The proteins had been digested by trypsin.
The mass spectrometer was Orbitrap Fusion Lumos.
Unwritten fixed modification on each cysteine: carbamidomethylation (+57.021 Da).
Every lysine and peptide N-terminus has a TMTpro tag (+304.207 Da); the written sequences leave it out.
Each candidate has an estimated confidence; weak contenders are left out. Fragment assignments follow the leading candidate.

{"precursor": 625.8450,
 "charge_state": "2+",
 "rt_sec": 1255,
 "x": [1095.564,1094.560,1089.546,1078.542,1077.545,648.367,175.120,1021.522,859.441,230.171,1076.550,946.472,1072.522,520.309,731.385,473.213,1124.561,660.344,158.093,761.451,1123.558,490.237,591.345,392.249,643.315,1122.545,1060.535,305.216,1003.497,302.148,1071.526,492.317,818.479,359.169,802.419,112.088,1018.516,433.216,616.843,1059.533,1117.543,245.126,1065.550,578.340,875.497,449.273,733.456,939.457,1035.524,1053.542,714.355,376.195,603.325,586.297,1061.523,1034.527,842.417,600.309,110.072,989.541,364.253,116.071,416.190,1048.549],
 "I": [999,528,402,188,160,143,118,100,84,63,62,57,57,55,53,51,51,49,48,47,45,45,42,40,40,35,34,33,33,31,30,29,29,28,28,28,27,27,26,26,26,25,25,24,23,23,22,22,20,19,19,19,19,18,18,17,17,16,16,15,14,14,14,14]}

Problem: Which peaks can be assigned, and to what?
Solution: 112.088 = imm R-NH3; 158.093 = y1-NH3; 175.120 = y1; 245.126 = y2-NH3; 302.148 = y3-NH3; 305.216 = tag ion; 359.169 = y4-NH3; 364.253 = a1; 376.195 = y4; 392.249 = b1; 416.190 = y5-NH3; 433.216 = y5; 449.273 = b2; 473.213 = y6-NH3; 490.237 = y6; 492.317 = a3; 520.309 = b3; 586.297 = y7-NH3; 591.345 = b4; 603.325 = y7; 616.843 = p-H2O++; 643.315 = y8-NH3; 648.367 = b5; 660.344 = y8; 714.355 = y9-NH3; 731.385 = y9; 733.456 = a6; 761.451 = b6; 802.419 = y10; 818.479 = b7; 842.417 = y11-NH3; 859.441 = y11; 875.497 = b8; 989.541 = b10

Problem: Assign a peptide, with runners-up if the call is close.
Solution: SGAAGLGGGGSR (confident, 99%)

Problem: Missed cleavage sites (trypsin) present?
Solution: Missed sites: 0.